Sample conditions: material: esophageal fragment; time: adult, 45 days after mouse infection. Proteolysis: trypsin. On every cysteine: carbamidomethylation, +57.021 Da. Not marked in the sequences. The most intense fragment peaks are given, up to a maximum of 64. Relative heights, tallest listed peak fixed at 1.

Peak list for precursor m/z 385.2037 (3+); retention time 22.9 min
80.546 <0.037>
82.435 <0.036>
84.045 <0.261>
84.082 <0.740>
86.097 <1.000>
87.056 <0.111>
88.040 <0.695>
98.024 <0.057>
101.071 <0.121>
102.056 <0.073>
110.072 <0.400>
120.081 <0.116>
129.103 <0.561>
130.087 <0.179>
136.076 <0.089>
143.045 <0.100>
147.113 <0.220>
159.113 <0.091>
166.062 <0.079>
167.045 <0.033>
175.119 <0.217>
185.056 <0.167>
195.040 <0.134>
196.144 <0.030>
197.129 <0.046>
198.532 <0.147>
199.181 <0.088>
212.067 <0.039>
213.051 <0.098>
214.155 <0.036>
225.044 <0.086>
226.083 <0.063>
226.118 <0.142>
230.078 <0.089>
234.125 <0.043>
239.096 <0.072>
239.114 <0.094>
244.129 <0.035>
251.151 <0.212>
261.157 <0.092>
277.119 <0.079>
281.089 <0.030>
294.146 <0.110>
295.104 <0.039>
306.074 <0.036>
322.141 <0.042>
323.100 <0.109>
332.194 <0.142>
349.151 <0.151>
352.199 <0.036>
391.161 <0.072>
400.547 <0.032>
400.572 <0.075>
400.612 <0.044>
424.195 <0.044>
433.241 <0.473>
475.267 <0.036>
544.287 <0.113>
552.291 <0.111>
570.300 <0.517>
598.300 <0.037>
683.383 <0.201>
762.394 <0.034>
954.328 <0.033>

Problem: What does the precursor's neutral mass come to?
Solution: In daltons, 1152.589, from (m/z − 1.00728) × 3.

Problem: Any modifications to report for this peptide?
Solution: No, nothing to report.

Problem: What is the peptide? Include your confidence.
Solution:
#1 DNQLIHTANK [99%]

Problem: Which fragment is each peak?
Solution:
- 86.097: L/I immonium
- 84.082: K-NH3 immonium
- 88.040: a1
- 129.103: y1-H2O
- 570.300: y5
- 433.241: y4
- 110.072: H immonium
- 84.045: Q-NH3 immonium
- 147.113: y1
- 251.151: internal-IH
- 683.383: y6
- 130.087: y1-NH3
- 332.194: y3
- 101.071: Q immonium
- 87.056: N immonium
- 552.291: y5-H2O
- 213.051: b2-NH3
- 239.114: internal-HT
- 261.157: y2
- 230.078: b2
- 424.195: internal-HTAN
- 212.067: b2-H2O
- 352.199: internal-IHT
- 244.129: y2-NH3

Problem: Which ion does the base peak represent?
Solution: m/z 86.097 is labelled L/I immonium, which refers to the immonium ion of leucine or isoleucine.

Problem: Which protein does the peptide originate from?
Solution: Eukaryotic translation initiation factor 2A (A0A5K4EYW3), residues 199 to 208; it is shared, with other genes numbering 1.

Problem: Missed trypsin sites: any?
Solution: Zero missed sites.